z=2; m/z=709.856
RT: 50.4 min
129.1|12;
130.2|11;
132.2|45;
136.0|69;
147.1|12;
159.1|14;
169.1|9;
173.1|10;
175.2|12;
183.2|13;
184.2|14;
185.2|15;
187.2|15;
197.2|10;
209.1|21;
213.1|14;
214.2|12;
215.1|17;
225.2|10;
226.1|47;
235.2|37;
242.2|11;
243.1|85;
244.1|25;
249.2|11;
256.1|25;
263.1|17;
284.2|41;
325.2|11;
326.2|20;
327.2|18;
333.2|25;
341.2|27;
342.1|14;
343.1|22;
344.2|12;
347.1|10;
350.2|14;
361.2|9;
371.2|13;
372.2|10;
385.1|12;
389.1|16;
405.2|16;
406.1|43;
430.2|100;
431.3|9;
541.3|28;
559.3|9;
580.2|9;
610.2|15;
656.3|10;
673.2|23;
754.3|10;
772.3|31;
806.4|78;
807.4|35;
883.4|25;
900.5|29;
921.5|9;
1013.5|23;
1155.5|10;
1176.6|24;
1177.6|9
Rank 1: NQYIQVNEPWK
Confidence in the match: 99%
Modified residues: none
Formula: C65H95N17O19
Calculated monoisotopic mass: 1417.6990 Da
Organism: Homo sapiens
Precursor neutral mass: 1417.697 Da
Specificity: one end was not made by the enzyme
Stretches of unproven order: N1-Q2
Annotated peaks: 147.1 is y1 +K, 333.2 is y2 +W, 430.2 is y3 +P, 559.3 is y4 +E, 673.2 is y5 +N, 772.3 is y6 +V, 900.5 is y7 +Q, 1013.5 is y8 +I, 1176.6 is y9 +Y, 243.1 is b2 +NQ, 406.1 is b3 +Y, 129.1 is y1-H2O, 541.3 is y4-H2O, 656.3 is y5-NH3, 754.3 is y6-H2O, 883.4 is y7-NH3, 226.1 is b2-NH3, 389.1 is b3-NH3, 215.1 is a2, 136.0 is imm Y, 159.1 is imm W, 431.3 is y3 13C, 1177.6 is y9 13C

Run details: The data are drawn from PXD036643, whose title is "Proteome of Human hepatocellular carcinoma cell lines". Sample from Homo sapiens. Experimental condition: run type: fraction series; strain: HCCLM3; material: cultured cells; health: hepatocellular carcinoma; medium: DMEM with 10% fetal bovine serum; extract: whole-cell lysate tryptic peptides, high-pH reversed-phase fractionated; fraction: 4. The digesting enzyme was trypsin. Instrument = Q Exactive HF; fragmentation = HCD. Expect fragment mass errors of up to 0.5 m/z.